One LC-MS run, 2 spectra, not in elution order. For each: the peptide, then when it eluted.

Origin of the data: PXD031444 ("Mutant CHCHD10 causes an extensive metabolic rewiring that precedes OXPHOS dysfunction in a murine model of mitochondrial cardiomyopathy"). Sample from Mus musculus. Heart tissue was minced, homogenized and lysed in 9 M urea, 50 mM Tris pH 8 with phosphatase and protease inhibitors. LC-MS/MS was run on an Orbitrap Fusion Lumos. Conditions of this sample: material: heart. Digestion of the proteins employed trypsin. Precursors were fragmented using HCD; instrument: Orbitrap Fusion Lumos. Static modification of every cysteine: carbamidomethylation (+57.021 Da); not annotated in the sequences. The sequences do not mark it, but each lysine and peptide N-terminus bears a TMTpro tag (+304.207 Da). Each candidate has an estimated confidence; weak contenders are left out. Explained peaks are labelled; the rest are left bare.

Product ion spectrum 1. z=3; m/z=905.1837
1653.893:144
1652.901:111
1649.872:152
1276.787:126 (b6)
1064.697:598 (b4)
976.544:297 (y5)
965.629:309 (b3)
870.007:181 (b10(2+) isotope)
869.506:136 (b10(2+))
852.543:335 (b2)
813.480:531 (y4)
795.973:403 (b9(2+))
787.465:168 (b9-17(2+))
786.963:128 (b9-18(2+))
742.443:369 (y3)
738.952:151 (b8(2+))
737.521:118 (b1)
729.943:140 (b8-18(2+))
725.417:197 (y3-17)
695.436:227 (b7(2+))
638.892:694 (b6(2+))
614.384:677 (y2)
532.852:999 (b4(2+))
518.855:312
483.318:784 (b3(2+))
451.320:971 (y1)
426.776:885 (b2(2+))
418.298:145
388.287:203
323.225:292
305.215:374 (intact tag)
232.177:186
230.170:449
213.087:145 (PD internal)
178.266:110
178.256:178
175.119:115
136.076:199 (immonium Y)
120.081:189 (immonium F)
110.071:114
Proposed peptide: KDLVPDLSNFYAQYK [0.99]
Retention time: 85.4 min

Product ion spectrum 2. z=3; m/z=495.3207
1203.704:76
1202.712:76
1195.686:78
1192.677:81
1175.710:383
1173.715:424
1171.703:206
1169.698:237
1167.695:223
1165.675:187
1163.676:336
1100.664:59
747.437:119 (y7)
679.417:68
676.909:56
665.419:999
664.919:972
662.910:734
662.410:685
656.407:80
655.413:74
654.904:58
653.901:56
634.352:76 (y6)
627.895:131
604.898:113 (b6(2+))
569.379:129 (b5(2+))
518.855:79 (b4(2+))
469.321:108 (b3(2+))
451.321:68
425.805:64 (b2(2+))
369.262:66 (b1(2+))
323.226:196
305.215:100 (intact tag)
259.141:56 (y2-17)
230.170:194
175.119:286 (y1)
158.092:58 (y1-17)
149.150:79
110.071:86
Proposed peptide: KLSVTATR [0.99]
Retention time: 28.3 min